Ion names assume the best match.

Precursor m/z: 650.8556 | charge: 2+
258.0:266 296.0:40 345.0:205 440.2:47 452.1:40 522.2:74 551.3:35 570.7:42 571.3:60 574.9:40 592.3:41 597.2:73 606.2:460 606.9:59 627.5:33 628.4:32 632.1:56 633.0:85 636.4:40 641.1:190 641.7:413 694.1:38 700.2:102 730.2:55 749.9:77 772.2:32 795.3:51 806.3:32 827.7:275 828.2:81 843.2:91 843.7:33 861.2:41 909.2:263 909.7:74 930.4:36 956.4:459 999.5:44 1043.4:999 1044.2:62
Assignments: 258.0 [y3 +PAA], 345.0 [y4 +S], 730.2 [y9], 861.2 [y10 +M], 440.2 [b4], 571.3 [b5 +M], 772.2 [b8 +GGS], 956.4 [b10 +AL], 1043.4 [b11 +S], 606.2 [b13(2+) +PA], 843.2 [b9 or y10-H2O], 641.7 [precursor-H2O(2+)], 1044.2 [b11 M+1]
Match: RAVLMGGSALSPAA
Estimated probability: 99%
Modifications: none
Elemental formula: C55H97N17O17S
Calculated monoisotopic mass: 1299.6969 Da
Mass error: -0.2 ppm
Matched intensity: 62%
Bonds covered: 6 of 13
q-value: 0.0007
Protein: Thyroglobulin (TG, P01266)
Protein's organism: Homo sapiens
Measured neutral mass: 1299.697 Da
Order not fixed by the main ion series: R1-L4, G6-S8, A9-L10, P12-A13

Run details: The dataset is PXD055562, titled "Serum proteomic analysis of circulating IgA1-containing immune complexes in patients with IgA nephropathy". The sample was sourced from Homo sapiens. The study asks which serum proteins travel with IgA1 in circulating immune complexes in IgA nephropathy. Serum IgA1 from patients and healthy controls was purified and separated by size exclusion chromatography into three molecular forms: immune complexes, polymeric IgA1 and monomeric IgA1. Each form was proteolytically digested and its proteome profiled by LC-MS. The peptides come from proteins digested with trypsin. The peptides were measured on LTQ Orbitrap Velos. Fragment masses are of low resolution, good to about 0.5 m/z.